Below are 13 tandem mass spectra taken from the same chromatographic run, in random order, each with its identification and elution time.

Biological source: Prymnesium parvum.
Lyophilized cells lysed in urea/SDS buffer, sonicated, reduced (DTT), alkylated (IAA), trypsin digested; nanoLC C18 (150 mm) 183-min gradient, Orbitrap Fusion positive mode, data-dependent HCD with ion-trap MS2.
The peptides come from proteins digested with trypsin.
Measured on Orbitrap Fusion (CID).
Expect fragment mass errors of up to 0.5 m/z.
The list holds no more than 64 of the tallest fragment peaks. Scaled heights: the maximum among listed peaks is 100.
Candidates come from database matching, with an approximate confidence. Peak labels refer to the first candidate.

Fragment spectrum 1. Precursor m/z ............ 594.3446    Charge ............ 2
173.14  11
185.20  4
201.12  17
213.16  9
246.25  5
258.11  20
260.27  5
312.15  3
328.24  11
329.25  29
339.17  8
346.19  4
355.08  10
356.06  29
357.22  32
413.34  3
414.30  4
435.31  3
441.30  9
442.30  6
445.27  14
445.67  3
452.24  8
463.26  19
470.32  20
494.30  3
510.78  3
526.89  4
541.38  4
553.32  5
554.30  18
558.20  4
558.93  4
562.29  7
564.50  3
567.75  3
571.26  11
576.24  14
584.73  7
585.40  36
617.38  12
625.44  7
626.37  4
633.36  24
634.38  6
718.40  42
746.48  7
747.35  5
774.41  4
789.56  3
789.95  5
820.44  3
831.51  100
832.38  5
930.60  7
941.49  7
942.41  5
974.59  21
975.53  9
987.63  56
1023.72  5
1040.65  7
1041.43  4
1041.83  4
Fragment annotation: 260.27 is y2 +LK; 617.38 is y5 +EDI; 718.40 is y6 +T; 831.51 is y7 +L; 930.60 is y8 +V; 987.63 is y9 +G; 494.30 is y9²⁺; 201.12 is b2 +SL; 258.11 is b3 +G; 357.22 is b4 +V; 470.32 is b5 +L; 571.26 is b6 +T; 339.17 is b4-H2O; 452.24 is b5-H2O; 553.32 is b6-H2O; 1023.72 is b10-H2O; 173.14 is a2; 329.25 is a4; 585.40 is p-H2O²⁺; 832.38 is y7 13C
Interpretation: SLGVLTEDILK (very strong)
Recorded at 95.8 min

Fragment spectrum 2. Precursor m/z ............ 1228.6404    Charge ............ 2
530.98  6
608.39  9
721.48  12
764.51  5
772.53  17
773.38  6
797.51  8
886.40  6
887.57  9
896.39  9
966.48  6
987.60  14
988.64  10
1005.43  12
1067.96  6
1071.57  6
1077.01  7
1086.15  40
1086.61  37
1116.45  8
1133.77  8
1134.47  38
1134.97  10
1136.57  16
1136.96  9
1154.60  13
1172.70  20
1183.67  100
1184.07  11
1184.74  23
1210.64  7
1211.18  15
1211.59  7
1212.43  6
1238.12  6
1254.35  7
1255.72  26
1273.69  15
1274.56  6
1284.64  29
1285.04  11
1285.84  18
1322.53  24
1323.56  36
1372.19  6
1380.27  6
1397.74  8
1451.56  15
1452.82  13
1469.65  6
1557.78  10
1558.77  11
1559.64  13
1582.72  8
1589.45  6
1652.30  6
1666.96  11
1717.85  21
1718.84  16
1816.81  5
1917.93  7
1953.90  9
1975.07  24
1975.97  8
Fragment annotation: 772.53 is y8; 886.40 is y9 +N; 987.60 is y10 +T; 1086.61 is y11 +V; 1183.67 is y12 +P; 1284.64 is y13 +T; 1397.74 is y14 +I; 1557.78 is y15 +C(cam); 1717.85 is y16 +C(cam); 1816.81 is y17 +V; 1917.93 is y18 +T; 1975.07 is y19 +G; 1086.15 is y21²⁺ +PV; 1136.57 is y22²⁺ +T; 1172.70 is b11; 1273.69 is b12 +T; 1469.65 is b14 +PV; 1953.90 is b19; 1077.01 is y21-H2O²⁺; 721.48 is b8-H2O; 1154.60 is b11-H2O; 1255.72 is b12-H2O; 773.38 is y8 13C; 988.64 is y10 13C; 1274.56 is b12 13C; 1558.77 is y15 13C; 1718.84 is y16 13C; 1975.97 is y19 13C
Interpretation: IATPVGTVC(cam)C(cam)ITPVTNPTATAIAK (very strong)
Recorded at 90.4 min

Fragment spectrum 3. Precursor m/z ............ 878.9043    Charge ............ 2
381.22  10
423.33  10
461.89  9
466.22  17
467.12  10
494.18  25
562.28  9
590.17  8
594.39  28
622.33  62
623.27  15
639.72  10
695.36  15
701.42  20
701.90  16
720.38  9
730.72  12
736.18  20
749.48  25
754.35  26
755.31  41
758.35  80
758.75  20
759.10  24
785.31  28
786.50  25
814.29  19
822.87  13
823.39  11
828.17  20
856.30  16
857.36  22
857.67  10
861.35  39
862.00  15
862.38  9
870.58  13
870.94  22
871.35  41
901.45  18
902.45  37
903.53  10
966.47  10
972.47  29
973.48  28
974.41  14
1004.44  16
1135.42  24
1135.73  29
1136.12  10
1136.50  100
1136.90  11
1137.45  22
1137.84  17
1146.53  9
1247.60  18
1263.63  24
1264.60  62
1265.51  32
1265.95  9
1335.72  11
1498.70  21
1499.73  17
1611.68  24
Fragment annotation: 423.33 is y3 +YIK; 594.39 is y6 +GGG; 754.35 is y7 +C(cam); 901.45 is y8 +F; 972.47 is y9 +A; 1263.63 is y11 +QY; 494.18 is b4; 622.33 is b5 +Q; 785.31 is b6 +Y; 856.30 is b7 +A; 1146.53 is b9-NH3; 466.22 is a4; 1135.42 is y10 or a9; 623.27 is b5 13C
Interpretation: IENHQYAFC(cam)GGGYIK (very strong)
Recorded at 62.8 min

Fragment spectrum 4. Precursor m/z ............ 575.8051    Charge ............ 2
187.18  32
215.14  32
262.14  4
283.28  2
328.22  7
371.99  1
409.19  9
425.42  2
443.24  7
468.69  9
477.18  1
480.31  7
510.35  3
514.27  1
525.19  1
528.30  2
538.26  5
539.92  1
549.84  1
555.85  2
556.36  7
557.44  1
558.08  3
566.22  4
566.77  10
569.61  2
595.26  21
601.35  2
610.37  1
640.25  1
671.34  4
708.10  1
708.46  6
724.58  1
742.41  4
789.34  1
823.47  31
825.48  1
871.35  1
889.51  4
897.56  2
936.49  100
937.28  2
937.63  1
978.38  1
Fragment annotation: 262.14 is y2 +SR; 409.19 is y3 +F; 480.31 is y4 +A; 595.26 is y5 +D; 708.46 is y6 +L; 823.47 is y7 +D; 936.49 is y8 +I; 468.69 is y8²⁺; 215.14 is b2 +TI; 328.22 is b3 +I; 443.24 is b4 +D; 556.36 is b5 +L; 671.34 is b6 +D; 742.41 is b7 +A; 889.51 is b8 +F; 538.26 is b5-H2O; 187.18 is a2; 566.77 is p-H2O²⁺; 557.44 is b5 13C
Interpretation: TIIDLDAFSR (very strong)
Recorded at 94.9 min

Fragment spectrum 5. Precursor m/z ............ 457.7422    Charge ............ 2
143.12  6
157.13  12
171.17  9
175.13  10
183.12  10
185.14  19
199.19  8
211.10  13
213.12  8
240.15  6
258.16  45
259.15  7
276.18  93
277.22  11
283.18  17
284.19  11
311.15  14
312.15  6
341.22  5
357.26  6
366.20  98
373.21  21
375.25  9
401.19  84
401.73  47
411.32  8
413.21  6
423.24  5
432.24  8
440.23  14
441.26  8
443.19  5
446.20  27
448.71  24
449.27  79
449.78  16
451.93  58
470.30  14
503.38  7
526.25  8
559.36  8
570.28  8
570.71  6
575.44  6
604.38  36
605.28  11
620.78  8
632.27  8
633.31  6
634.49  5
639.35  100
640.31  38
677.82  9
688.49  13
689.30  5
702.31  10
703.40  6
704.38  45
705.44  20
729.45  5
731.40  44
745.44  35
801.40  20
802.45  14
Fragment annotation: 276.18 is y2 +EK; 704.38 is y6; 801.40 is y7 +P; 401.19 is y7²⁺; 211.10 is b2 +LP; 411.32 is b4 +AE; 639.35 is b6 +LD; 373.21 is y3-H2O; 183.12 is a2; 448.71 is p-H2O²⁺; 640.31 is b6 13C; 705.44 is y6 13C
Interpretation: LPAELDEK (very strong)
Recorded at 40.9 min

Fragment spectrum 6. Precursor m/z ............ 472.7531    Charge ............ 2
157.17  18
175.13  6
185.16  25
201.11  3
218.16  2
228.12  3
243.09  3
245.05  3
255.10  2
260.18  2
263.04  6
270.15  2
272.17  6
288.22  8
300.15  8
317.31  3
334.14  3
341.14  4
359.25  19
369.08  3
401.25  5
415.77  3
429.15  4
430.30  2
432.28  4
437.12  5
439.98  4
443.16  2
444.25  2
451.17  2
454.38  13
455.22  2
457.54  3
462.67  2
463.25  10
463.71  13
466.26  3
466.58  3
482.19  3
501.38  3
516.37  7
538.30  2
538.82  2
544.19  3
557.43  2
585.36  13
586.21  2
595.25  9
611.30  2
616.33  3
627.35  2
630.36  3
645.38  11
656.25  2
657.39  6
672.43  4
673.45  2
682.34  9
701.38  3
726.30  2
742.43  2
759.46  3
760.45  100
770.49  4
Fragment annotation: 175.13 is y1 +R; 288.22 is y2 +L; 516.37 is y4 +DI; 645.38 is y5 +E; 760.45 is y6 +D; 185.16 is b2 +AL; 300.15 is b3 +D; 429.15 is b4 +E; 544.19 is b5 +D; 657.39 is b6 +I; 770.49 is b7 +L; 627.35 is y5-H2O; 272.17 is a3; 157.17 is a2 or y1-H2O; 463.71 is p-H2O²⁺
Interpretation: ALDEDILR (very strong)
Recorded at 66.0 min

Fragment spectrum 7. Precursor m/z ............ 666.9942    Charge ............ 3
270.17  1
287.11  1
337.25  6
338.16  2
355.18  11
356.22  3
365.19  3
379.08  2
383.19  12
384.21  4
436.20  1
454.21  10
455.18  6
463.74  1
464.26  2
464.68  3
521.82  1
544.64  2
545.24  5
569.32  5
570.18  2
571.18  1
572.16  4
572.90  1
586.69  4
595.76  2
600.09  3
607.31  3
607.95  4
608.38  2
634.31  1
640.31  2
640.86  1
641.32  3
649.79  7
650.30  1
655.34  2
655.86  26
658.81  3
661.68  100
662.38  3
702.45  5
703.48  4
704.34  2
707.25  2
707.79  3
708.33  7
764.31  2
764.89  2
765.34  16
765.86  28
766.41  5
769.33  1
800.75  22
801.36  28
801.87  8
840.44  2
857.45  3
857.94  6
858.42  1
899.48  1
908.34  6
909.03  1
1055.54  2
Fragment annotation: 702.45 is y6; 607.31 is y11²⁺; 765.34 is y14²⁺ +DAE; 800.75 is y15²⁺ +A; 857.45 is b9; 383.19 is b4-NH3; 454.21 is b5-NH3; 569.32 is b6-NH3; 384.21 is b4-NH3 13C; 570.18 is b6-NH3 13C
Interpretation: QGTIADAEATDSHPIITMK (very strong)
Recorded at 67.9 min

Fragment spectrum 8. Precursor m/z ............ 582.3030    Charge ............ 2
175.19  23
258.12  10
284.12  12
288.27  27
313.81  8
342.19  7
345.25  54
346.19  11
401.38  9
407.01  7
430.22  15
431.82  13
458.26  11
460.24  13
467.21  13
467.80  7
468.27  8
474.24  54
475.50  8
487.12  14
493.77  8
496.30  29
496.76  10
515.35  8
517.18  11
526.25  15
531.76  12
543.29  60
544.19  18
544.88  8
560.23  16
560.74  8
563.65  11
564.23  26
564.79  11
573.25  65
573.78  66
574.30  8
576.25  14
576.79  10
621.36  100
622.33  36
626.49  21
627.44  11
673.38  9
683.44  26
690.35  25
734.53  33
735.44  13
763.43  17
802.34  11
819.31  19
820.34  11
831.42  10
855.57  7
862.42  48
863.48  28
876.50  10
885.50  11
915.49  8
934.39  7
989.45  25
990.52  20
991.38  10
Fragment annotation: 175.19 is y1 +R; 288.27 is y2 +L; 345.25 is y3 +G; 474.24 is y4 +E; 621.36 is y5 +F; 734.53 is y6 +L; 862.42 is y7 +Q; 431.82 is y7²⁺; 496.30 is y8²⁺ +E; 430.22 is b4; 543.29 is b5 +L; 690.35 is b6 +F; 819.31 is b7 +E; 876.50 is b8 +G; 989.45 is b9 +L; 284.12 is b3-H2O; 526.25 is b5-NH3; 673.38 is b6-NH3; 802.34 is b7-NH3; 515.35 is a5; 573.78 is p-H2O²⁺; 544.19 is b5 13C; 622.33 is y5 13C; 735.44 is y6 13C; 820.34 is b7 13C; 863.48 is y7 13C; 990.52 is b9 13C
Interpretation: ATEQLFEGLR (very strong)
Recorded at 78.8 min

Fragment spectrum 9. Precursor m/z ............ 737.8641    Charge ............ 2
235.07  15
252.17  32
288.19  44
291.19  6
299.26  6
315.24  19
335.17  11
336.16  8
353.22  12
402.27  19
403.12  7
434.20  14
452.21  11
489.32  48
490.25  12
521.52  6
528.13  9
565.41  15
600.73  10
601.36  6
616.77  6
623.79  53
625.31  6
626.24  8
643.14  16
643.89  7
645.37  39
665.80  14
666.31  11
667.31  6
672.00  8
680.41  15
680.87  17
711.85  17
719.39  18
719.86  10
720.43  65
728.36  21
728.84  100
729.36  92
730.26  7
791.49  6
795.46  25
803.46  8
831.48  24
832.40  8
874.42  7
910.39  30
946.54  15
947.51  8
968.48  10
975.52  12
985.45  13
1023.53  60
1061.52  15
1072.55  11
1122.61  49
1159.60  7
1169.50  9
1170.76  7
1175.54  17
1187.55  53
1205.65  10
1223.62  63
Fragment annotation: 288.19 is y2 +LR; 667.31 is y5 +TYD; 795.46 is y6 +Q; 910.39 is y7 +D; 1023.53 is y8 +L; 1122.61 is y9 +V; 1223.62 is y10 +T; 680.87 is y11²⁺ +H; 252.17 is b2 +NH; 353.22 is b3 +T; 452.21 is b4 +V; 565.41 is b5 +L; 680.41 is b6 +D; 1072.55 is b9 +QTY; 1187.55 is b10 +D; 1205.65 is y10-H2O; 672.00 is y11-H2O²⁺; 235.07 is b2-NH3; 335.17 is b3-H2O; 434.20 is b4-H2O; 791.49 is b7-NH3; 1169.50 is b10-H2O; 1159.60 is a10; 728.84 is p-H2O²⁺
Interpretation: NHTVLDQTYDLR (very strong)
Recorded at 60.1 min

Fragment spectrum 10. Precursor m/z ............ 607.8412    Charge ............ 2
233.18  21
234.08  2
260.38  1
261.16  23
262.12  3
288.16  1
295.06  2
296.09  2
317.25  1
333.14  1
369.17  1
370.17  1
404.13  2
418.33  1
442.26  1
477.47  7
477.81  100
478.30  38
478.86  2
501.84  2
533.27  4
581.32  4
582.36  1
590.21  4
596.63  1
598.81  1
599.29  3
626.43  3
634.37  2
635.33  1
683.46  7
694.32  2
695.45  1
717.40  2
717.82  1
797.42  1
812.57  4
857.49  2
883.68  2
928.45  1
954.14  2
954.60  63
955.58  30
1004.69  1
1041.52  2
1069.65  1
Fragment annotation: 581.32 is y5; 694.32 is y6 +L; 954.60 is y8 +PY; 477.81 is y8²⁺; 261.16 is b2 +FL; 634.37 is b5 +PYL; 233.18 is a2; 582.36 is y5 13C; 635.33 is b5 13C; 695.45 is y6 13C
Interpretation: FLPYLYTGLK (very strong)
Recorded at 98.6 min

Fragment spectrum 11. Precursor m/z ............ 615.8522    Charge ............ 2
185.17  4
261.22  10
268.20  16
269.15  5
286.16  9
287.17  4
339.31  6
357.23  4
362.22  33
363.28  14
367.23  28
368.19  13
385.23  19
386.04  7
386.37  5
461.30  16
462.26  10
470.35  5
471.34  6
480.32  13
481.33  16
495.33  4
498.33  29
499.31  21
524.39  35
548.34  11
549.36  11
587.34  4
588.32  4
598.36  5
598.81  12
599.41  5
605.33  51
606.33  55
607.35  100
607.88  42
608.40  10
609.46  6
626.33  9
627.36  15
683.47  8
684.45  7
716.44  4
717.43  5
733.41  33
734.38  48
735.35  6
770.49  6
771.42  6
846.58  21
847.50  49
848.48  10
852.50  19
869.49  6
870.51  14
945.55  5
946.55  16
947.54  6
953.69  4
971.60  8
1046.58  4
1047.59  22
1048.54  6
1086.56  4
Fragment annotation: 261.22 is y2 +NK; 362.22 is y3 +T; 461.30 is y4 +V; 548.34 is y5 +S; 605.33 is y6 +G; 733.41 is y7 +Q; 846.58 is y8 +I; 945.55 is y9 +V; 1046.58 is y10 +T; 185.17 is b2 +AL; 286.16 is b3 +T; 385.23 is b4 +V; 498.33 is b5 +I; 626.33 is b6 +Q; 683.47 is b7 +G; 770.49 is b8 +S; 869.49 is b9 +V; 587.34 is y6-H2O; 588.32 is y6-NH3; 716.44 is y7-NH3; 268.20 is b3-H2O; 367.23 is b4-H2O; 480.32 is b5-H2O; 481.33 is b5-NH3; 852.50 is b9-NH3; 953.69 is b10-NH3; 357.23 is a4; 470.35 is a5; 598.36 is a6; 386.04 is b4 13C
Interpretation: ALTVIQGSVTNK (very strong)
Recorded at 52.3 min

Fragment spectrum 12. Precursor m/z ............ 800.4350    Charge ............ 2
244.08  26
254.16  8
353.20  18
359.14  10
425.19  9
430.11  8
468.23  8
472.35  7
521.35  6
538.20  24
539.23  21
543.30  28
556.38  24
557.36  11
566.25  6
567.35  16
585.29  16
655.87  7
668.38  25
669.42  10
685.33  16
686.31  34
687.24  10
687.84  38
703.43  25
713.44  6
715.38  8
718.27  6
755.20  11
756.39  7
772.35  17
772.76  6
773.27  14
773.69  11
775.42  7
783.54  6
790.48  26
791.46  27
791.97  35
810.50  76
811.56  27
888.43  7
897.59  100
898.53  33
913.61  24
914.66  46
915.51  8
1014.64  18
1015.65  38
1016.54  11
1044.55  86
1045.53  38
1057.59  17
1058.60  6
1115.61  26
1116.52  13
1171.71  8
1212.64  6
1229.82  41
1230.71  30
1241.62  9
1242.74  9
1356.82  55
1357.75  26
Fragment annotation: 359.14 is y3 +DPK; 543.30 is y5 +IA; 713.44 is y7 +GL; 810.50 is y8 +P; 897.59 is y9 +S; 1044.55 is y10 +F; 1115.61 is y11 +A; 1229.82 is y12 +N; 715.38 is y14²⁺ +TV; 556.38 is b6; 703.43 is b7 +F; 790.48 is b8 +S; 1057.59 is b11 +PGL; 1241.62 is b13 +IA; 1356.82 is b14 +D; 1212.64 is y12-NH3; 655.87 is y13-H2O²⁺; 254.16 is b3-H2O; 353.20 is b4-H2O; 468.23 is b5-NH3; 538.20 is b6-H2O; 685.33 is b7-H2O; 686.31 is b7-NH3; 244.08 is y2 or a3; 772.35 is b8-H2O or y15²⁺; 791.46 is p-H2O²⁺; 557.36 is b6 13C; 687.24 is b7-NH3 13C; 811.56 is y8 13C; 898.53 is y9 13C; 1045.53 is y10 13C; 1058.60 is b11 13C; 1116.52 is y11 13C; 1230.71 is y12 13C; 1357.75 is b14 13C
Interpretation: GITVNAFSPGLIADPK (very strong)
Recorded at 94.4 min

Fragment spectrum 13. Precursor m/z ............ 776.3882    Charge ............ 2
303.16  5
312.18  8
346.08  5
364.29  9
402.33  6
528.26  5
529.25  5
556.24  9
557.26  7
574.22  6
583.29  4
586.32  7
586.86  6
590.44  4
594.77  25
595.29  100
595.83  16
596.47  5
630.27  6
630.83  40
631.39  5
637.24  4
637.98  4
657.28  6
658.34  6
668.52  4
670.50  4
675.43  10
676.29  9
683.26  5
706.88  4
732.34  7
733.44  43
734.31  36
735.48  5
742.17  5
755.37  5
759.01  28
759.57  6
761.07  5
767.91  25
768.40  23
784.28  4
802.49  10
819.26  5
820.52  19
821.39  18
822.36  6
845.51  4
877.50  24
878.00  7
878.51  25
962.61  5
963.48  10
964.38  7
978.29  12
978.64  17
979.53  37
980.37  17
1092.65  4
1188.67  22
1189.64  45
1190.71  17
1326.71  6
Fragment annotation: 303.16 is y2 +QR; 402.33 is y3 +V; 733.44 is y6 +PSF; 820.52 is y7 +S; 877.50 is y8 +G; 978.64 is y9 +T; 1188.67 is y11 +PI; 595.29 is y11²⁺; 630.83 is y12²⁺ +A; 364.29 is b3 +EYA; 574.22 is b5 +PI; 675.43 is b6 +T; 732.34 is b7 +G; 802.49 is y7-H2O; 556.24 is b5-H2O
Interpretation: EYAPITGSPSFVQR (very strong)
Recorded at 75.2 min